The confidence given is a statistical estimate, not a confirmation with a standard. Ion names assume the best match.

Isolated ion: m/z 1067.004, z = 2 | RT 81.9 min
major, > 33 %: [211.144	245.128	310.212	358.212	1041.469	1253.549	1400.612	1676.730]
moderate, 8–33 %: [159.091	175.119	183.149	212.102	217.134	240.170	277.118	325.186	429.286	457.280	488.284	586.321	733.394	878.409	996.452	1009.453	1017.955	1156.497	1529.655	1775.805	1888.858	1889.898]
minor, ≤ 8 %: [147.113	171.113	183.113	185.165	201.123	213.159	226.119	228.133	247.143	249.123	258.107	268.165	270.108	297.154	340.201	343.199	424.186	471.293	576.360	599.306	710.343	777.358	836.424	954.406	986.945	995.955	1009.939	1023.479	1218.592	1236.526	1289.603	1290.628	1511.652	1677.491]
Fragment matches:
- 175.119: y1 +R
- 488.284: y4 +ELA
- 777.358: y6 +C[+57.0215]E
- 878.409: y7 +T
- 1041.469: y8 +Y
- 1156.497: y9 +D
- 1253.549: y10 +P
- 1400.612: y11 +F
- 1529.655: y12 +E
- 1676.730: y13 +F
- 1775.805: y14 +V
- 245.128: b2 +FP
- 358.212: b3 +L
- 457.280: b4 +V
- 733.394: b6 +FE
- 1236.526: y10-NH3
- 1511.652: y12-H2O
- 340.201: b3-H2O
- 217.134: a2
- 429.286: a4
- 183.149: PL-CO internal
- 185.165: LV-CO internal
- 211.144: PL internal
- 213.159: LV internal
- 247.143: VF internal
- 249.123: FE-CO internal
- 277.118: FE internal
- 310.212: PLV internal
- 424.186: FEF internal
- 586.321: PLVFE internal
Peptide matches: {"FPLVFEFPDYTC[+57.0215]EELAR": 0.99}
Mods: carbamidomethylation on C12 | Intensity explained: 77% | Cleavages seen: 12 of 16 | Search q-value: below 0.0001 | Organism: Phaeodactylum tricornutum | Neutral mass: 2131.993 Da

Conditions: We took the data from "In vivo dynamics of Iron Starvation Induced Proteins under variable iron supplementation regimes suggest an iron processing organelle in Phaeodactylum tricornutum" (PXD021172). This sample is of Phaeodactylum tricornutum origin. Cells grown in Mf medium, then 3 days iron-deficient ± 1 µM Ga(III)-DFCH; sonication with digitonin, acetone precipitation, trypsin digestion, ZipTip desalting; nanoLC C18 50 cm, 2 h gradient, Q Exactive Plus, HCD Top20 DDA. Digestion protease: trypsin. Acquisition instrument: Q Exactive Plus.